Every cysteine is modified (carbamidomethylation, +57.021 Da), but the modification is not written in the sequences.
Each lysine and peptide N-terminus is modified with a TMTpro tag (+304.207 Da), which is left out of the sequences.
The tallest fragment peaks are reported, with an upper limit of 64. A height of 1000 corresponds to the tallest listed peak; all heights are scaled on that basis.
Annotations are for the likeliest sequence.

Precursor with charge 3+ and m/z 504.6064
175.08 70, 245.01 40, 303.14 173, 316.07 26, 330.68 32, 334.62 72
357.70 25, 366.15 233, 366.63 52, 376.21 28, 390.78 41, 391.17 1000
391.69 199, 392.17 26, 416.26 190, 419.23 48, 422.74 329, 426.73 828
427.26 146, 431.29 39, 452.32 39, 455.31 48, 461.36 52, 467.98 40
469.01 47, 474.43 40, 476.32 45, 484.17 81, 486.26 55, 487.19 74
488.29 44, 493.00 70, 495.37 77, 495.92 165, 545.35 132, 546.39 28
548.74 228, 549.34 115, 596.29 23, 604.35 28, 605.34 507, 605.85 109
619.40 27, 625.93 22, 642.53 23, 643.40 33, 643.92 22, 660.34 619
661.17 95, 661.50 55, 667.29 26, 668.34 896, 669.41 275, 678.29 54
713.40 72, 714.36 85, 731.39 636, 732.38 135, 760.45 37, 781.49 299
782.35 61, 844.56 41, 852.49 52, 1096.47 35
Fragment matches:
ion	m/z
y1	175.08
y2	303.14
y3	416.26
y4	545.35
y5	660.34
y5(2+)	330.68
y6	731.39
y6(2+)	366.15
y7	844.56
y7(2+)	422.74
b3	668.34
b4	781.49
b4(2+)	391.17
b5	852.49
b5(2+)	426.73
b6(2+)	484.17
b7	1096.47
b7(2+)	548.74
b8(2+)	605.34
y6-H2O	713.40
y6-NH3	714.36
b8-H2O(2+)	596.29
y4 isotope	546.39
y5 isotope	661.17
y6 isotope	732.38
b4 isotope	782.35
Candidates, best first:
- EAYIADELQR | 99%
Mods: only the fixed ones; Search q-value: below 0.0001; Residues whose order the peaks leave open: E1-Y3

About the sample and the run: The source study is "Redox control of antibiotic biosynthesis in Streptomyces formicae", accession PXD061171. Origin (species): Streptomyces formicae. Experimental condition: material: whole-cell biomass; medium: SFM agar; time: 5 days growth. Proteins were cut into peptides with trypsin. Acquired on Orbitrap Eclipse with CID. Low-resolution MS/MS; allow 0.5 m/z on fragment masses.